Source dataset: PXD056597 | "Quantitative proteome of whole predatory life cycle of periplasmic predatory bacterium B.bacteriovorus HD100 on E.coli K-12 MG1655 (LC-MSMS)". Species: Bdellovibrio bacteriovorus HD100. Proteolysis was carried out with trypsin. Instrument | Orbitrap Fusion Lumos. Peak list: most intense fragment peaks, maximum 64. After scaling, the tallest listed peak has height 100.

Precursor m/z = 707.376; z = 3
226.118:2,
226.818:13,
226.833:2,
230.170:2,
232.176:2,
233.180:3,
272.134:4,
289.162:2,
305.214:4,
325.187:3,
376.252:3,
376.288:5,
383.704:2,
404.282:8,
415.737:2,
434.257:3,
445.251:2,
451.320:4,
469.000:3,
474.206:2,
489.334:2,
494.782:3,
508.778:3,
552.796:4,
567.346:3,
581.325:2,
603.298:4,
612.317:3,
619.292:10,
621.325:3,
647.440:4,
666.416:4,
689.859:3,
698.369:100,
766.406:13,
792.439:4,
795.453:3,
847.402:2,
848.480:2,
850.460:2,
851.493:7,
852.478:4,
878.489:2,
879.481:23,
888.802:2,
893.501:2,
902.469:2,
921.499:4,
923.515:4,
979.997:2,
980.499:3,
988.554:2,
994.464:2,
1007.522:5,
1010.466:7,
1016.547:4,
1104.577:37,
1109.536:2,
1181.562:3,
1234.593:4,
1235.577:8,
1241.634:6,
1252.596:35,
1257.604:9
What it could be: {"(+304.21)-EFQGLHPQSTFVQAAR": "99%"}
Chemical formula: C89[13C]7H147N25[15N]2O27
Monoisotopic mass: 2119.1135 Da
Cleavages seen: 10 of 15
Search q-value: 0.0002
From protein: Uncharacterized protein (Bd3761, Q6MH04)
Position in protein: 59-74
Protein's organism: Bdellovibrio bacteriovorus
Neutral mass: 2119.106 Da
Order not fixed by the main ion series: Q3-G4, T10-V12, A14-R16
Peak identities:
305.214	tag ion
434.257	b1
445.251	y4
508.778	b6++
552.796	y10++
581.325	b2
621.325	b8++
766.406	b4
792.439	y7
851.493	a5
879.481	b5
902.469	b13++
988.554	a6
1007.522	y9
1016.547	b6
1104.577	y10
1241.634	y11